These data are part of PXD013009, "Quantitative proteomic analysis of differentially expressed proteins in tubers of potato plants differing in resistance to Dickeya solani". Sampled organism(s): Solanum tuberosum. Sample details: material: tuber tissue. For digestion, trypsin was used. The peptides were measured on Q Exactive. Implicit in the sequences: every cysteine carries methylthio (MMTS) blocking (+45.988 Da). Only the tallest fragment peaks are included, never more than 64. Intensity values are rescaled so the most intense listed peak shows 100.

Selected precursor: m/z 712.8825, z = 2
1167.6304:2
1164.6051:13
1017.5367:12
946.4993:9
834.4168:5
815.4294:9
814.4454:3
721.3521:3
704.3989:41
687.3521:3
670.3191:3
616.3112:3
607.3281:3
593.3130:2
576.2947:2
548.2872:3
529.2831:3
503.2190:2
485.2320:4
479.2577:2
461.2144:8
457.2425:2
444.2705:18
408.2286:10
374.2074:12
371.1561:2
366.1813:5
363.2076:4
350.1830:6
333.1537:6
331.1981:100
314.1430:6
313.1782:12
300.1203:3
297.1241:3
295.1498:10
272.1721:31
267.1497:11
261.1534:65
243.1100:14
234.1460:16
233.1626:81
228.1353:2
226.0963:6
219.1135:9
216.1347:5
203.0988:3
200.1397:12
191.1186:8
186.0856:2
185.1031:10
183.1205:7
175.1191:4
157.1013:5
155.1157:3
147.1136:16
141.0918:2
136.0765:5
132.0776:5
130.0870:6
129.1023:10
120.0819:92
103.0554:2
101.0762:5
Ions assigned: 147.1136 [y1] | 234.1460 [y2] | 331.1981 [y3] | 704.3989 [y6] | 946.4993 [y8] | 1017.5367 [y9] | 1164.6051 [y10] | 408.2286 [b3] | 593.3130 [b5] | 129.1023 [y1-H2O] | 130.0870 [y1-NH3] | 216.1347 [y2-H2O] | 814.4454 [y7-H2O] | 815.4294 [y7-NH3] | 233.1626 [a2] | 186.0856 [AN internal] | 191.1186 [FA-CO internal] | 219.1135 [FA internal] | 243.1100 [NQ internal] | 333.1537 [FAN internal] | 366.1813 [FFA internal] | 374.2074 [PYL internal] | 461.2144 [FANQ internal] | 120.0819 [imm F] | 136.0765 [imm Y]
Putative peptide: IFFANQPYLPSK
Estimated probability: 99%
Also possible: -
Share of listed intensity explained: 64%; Cleavages seen: 8 of 11; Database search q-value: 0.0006; Neutral mass: 1423.750 Da